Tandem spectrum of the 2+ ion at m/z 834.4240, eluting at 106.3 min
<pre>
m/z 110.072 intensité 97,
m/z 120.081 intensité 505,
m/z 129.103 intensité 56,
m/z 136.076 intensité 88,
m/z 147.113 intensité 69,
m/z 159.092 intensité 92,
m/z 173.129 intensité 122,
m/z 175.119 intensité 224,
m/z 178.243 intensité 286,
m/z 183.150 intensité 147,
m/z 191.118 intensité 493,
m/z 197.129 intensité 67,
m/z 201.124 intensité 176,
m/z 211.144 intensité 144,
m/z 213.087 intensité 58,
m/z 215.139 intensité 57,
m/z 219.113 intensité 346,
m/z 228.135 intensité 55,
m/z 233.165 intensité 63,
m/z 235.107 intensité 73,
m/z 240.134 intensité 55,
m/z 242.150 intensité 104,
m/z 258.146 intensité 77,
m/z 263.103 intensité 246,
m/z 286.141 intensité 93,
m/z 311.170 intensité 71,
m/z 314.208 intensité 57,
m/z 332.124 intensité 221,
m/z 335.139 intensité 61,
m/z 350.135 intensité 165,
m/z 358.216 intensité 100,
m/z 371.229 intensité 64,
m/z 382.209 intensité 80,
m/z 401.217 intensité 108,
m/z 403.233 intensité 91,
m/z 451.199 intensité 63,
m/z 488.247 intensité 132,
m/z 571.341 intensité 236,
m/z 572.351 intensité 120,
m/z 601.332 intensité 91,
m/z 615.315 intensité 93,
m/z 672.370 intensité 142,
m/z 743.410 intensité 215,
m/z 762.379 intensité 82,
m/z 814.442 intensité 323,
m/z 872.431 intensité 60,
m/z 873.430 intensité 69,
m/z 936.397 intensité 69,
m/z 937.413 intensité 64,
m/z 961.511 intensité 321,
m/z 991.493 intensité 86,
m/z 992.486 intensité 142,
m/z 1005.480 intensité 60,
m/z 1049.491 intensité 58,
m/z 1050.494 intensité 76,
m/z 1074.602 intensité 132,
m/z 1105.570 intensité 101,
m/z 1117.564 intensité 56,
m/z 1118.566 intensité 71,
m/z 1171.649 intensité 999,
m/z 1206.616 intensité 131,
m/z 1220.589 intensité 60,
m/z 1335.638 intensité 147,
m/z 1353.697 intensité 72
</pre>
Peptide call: FDSFPLFAAALSPER (possible, 50%); else FDSFPIFAAALSPER (possible, 50%)
The I/L forms fit the peaks equally well.
Observed mass: 1666.833 Da
Peaks accounted for for the first candidate: 120.081 is immonium F; 175.119 is y1+; 183.150 is internal PL-CO; 191.118 is internal FA-CO; 211.144 is internal PL; 219.113 is internal FA; 235.107 is a2+; 263.103 is b2+; 332.124 is b3-H2O+; 350.135 is b3+; 358.216 is internal FPL; 401.217 is y3+; 488.247 is y4+; 601.332 is y5+; 672.370 is y6+; 743.410 is y7+; 814.442 is y8+; 961.511 is y9+; 1074.602 is y10+; 1171.649 is y11+
Another precursor seems to contribute: SLLFTLTQFPDIDR (2+, m/z 833.45): 201.124 is b2+; 314.208 is b3+; 403.233 is y3+; 615.315 is y5+; 762.379 is y6+; 991.493 is y8+

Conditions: The sample analysed here came from Moorella thermoacetica ATCC 39073. The sample: strain: ATCC 39073. Digestion protease: trypsin. The peptide ions were fragmented by HCD; the mass spectrometer was Orbitrap Fusion Lumos.